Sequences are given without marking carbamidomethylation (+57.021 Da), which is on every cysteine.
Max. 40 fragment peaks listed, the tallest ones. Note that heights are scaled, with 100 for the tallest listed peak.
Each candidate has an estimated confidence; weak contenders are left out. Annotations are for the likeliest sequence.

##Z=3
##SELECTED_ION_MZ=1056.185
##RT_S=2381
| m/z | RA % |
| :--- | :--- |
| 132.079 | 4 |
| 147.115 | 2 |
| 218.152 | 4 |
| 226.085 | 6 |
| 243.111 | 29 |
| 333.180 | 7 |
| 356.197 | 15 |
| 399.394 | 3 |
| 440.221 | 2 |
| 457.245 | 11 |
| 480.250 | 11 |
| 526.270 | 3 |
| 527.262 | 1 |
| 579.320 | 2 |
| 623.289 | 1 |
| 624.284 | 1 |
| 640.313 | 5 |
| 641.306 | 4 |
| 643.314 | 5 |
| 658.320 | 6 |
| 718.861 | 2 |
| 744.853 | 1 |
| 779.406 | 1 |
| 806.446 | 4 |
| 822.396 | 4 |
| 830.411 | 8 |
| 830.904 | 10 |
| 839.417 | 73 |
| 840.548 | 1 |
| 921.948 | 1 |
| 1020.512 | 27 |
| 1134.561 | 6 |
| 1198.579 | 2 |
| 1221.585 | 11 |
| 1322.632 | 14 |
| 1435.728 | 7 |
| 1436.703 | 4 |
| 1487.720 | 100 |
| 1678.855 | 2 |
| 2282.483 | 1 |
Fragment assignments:
147.115: y(1)+
218.152: y(2)+
333.180: y(3)+
480.250: y(4)+
579.320: y(5)+
1020.512: y(9)+
1134.561: y(10)+
Hits:
* AFTDTERLIGDAAKNQVAMNPQN[Deamidated]TVFDAK	45%
* AFTDTERLIGDAAKNQVAMNPQ[Deamidated]NTVFDAK	45%
Protein: Heat shock 70 kDa protein 1-like (HSPA1L, P34931)
Position in protein: 45-73
Taxon: Homo sapiens
Measured neutral mass: 3165.533 Da

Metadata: Source species: Homo sapiens. Spectra were acquired by HCD fragmentation.